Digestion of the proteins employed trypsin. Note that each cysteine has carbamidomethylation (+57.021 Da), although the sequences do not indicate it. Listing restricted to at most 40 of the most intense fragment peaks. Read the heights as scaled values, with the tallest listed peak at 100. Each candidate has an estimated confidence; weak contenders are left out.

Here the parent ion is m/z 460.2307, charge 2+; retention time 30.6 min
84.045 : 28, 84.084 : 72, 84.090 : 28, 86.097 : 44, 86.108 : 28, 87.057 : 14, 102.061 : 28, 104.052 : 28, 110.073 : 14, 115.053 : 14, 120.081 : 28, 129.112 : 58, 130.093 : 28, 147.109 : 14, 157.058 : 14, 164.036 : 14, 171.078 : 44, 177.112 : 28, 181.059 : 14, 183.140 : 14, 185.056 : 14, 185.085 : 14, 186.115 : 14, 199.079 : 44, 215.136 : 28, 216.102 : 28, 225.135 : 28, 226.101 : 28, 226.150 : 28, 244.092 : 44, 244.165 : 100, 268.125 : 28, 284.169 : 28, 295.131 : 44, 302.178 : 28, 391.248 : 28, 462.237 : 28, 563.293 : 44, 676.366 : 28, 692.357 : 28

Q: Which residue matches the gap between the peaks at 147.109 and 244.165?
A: The difference is 97.056, which corresponds to proline (P), residue mass 97.053.

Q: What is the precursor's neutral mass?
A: Evaluating 2 × (m/z − 1.00728) gives 918.447 Da.

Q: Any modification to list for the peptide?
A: The answer is no.

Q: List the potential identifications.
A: NEITSMPK
Estimated probability: 99%
Other possibilities: n/a

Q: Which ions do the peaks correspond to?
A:
mz,ion
147.109,y1
244.165,y2
462.237,y4
676.366,y6
244.092,b2
226.150,y2-H2O
87.057,a1
84.045,imm(E-H2O)
86.097,imm(L/I)
104.052,imm(M)